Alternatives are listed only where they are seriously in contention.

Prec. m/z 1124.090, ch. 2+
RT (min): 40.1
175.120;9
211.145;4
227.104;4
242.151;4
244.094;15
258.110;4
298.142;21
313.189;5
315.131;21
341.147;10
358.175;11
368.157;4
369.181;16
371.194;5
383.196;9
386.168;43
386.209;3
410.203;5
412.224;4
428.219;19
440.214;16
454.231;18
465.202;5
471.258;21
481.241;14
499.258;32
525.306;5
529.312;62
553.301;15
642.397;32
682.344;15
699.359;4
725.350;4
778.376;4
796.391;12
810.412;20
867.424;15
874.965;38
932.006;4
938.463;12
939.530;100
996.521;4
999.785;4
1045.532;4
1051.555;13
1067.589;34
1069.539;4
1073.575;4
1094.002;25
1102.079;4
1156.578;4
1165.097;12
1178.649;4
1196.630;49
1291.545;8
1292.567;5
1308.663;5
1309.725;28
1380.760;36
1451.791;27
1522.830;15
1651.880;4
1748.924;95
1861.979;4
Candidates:
1. AADGALPEAAALEQPAELPASVR - firm
Share of listed intensity explained: 79%; Cleavages seen: 15 of 22; Protein match: DNA repair protein complementing XP-A cells (XPA, P23025); Residues: 3-25; Protein's organism: Homo sapiens; Observed mass: 2246.165 Da
Ions assigned: y1 = 175.12; y5 = 529.31; y6 = 642.40; y9 = 939.53; y10 = 1067.59; y11 = 1196.63; y12 = 1309.73; y13 = 1380.76; y14 = 1451.79; y15 = 1522.83; y16 = 1651.88; y17 = 1748.92; y17++ = 874.97; b3 = 258.11; b4 = 315.13; b5 = 386.17; b6 = 499.26; b8 = 725.35; b9 = 796.39; b10 = 867.42; b11 = 938.46; b12 = 1051.56; b5-H2O = 368.16; b6-H2O = 481.24; b9-H2O = 778.38; a5 = 358.18; a6 = 471.26; int. LP = 211.15; int. PE = 227.10; int. GAL = 242.15; int. ADG = 244.09; int. PEA = 298.14; int. PEAA = 369.18; int. LEQ = 371.19; int. PEAAA = 440.21; int. PEAAAL = 553.30

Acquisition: The sample comes from Homo sapiens. Fragmented using HCD.